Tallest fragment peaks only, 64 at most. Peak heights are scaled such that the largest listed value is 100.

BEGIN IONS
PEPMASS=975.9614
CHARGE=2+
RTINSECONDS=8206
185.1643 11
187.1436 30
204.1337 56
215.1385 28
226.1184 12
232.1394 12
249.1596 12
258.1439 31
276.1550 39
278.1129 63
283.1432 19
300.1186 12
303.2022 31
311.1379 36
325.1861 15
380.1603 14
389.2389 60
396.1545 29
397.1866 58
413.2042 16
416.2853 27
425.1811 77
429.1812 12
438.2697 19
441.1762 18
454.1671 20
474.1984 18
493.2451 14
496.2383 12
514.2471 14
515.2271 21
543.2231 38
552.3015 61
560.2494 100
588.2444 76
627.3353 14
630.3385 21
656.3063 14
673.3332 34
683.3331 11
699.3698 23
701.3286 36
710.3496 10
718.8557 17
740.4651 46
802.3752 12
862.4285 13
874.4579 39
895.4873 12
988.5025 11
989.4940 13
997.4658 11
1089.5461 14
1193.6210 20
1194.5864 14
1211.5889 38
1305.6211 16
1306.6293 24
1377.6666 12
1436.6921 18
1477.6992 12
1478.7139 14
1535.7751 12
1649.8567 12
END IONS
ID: SAWETATDTNPFPAVMGR
ID confidence: highly likely, 90%
Also possible: none close
Mods: none
Elemental formula: C85H127N23O28S
Calculated mass: 1949.8942 Da
Mass error: +7.2 ppm
Matched intensity: 11%
Cleavages seen: 7 of 17
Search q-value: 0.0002
Order not shown by the fragments: S1-E4, T5-A6, T7-D8, P11-F12, P13-M16, G17-R18
Peak assignments: y2 at 232.1394, y6 at 630.3385, y8 at 874.4579, y9 at 988.5025, y10 at 1089.5461, y12 at 1305.6211, y14 at 1477.6992, b4 at 474.1984, y12 iso1 at 1306.6293, y14 iso1 at 1478.7139

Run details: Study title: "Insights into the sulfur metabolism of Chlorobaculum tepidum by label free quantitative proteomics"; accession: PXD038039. This one is from Chlorobaculum tepidum TLS. Experimental condition: material: whole cell lysate; time: 20 hours post incubation. Enzymatic digestion was performed using trypsin. Fragmentation by HCD.